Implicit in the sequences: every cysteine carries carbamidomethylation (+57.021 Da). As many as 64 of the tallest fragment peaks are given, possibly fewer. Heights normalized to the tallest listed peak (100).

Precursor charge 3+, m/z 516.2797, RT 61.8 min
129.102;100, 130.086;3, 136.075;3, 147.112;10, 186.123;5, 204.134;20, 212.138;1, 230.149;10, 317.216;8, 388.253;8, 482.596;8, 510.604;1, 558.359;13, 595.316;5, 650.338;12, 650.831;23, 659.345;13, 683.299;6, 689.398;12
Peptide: TKQDQEKMGIALGK, 0.99
Elemental formula: C65H115N19O22S
Explained intensity: 97%
Backbone bonds with an ion: 9 of 13
From protein: Elongation factor G 1 (fusA, Q88QN8)
Location: 433-446
Protein's organism: Pseudomonas putida
Observed mass: 1545.817 Da
Residues whose order the peaks leave open: D4-K7, G9-I10
Peak annotations:
129.10	y1-H2O
130.09	y1-NH3
147.11	y1
186.12	y2-H2O
204.13	y2
212.14	b2-H2O
230.15	b2
317.22	y3
388.25	y4
482.60	y13^3
510.60	precursor-NH3^3
558.36	y6
595.32	y11^2
650.34	y12-H2O^2
650.83	y12-NH3^2
659.35	y12^2
689.40	y7

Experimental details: Sample organism: Pseudomonas putida KT2440. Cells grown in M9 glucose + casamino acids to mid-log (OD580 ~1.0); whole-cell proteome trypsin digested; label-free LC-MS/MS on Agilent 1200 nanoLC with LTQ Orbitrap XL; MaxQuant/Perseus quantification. Conditions of this sample: strain: PaW85 (KT2440 isogenic); material: whole cells; genotype: truA deletion; medium: M9 glucose + casamino acids; time: mid-log phase. Proteins were subjected to digestion with trypsin. Tandem mass spectra were obtained on LTQ Orbitrap XL.